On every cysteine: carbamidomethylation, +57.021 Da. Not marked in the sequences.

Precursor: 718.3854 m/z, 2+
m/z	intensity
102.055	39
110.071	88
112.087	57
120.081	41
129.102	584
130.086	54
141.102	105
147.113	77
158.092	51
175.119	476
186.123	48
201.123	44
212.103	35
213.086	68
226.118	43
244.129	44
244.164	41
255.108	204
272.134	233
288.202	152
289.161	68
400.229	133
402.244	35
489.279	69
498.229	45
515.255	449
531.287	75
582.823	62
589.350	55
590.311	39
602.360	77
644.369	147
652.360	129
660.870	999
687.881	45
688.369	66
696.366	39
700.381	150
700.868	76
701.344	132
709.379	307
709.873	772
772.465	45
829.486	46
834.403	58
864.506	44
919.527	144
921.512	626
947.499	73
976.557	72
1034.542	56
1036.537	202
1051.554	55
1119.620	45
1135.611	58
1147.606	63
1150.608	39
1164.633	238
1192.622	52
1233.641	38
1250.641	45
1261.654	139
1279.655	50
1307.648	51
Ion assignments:
175.119,y1 +R
289.161,y2 +N
402.244,y3 +L
489.279,y4 +S
602.360,y5 +L
921.512,y8 +GYV
1036.537,y9 +D
1164.633,y10 +K
582.823,y10²⁺
660.870,y11²⁺ +R
272.134,b2 +DR
400.229,b3 +K
515.255,b4 +D
834.403,b7 +GYV
947.499,b8 +L
1147.606,b10 +SL
1261.654,b11 +N
158.092,y1-NH3
652.360,y11-NH3²⁺
255.108,b2-NH3
498.229,b4-NH3
1119.620,a10
709.379,prec-H2O²⁺
709.873,prec-NH3²⁺
201.123,internal LS
244.129,internal KD
112.087,Imm-R-NH3
Best hit: DRKDGYVLSLNR - high
Precursor error: -1.2 ppm
Share of listed intensity explained: 66%
Bond coverage: 9 of 11
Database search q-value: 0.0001
Residues the ladder does not order: G5-V7

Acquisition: The protease used was trypsin.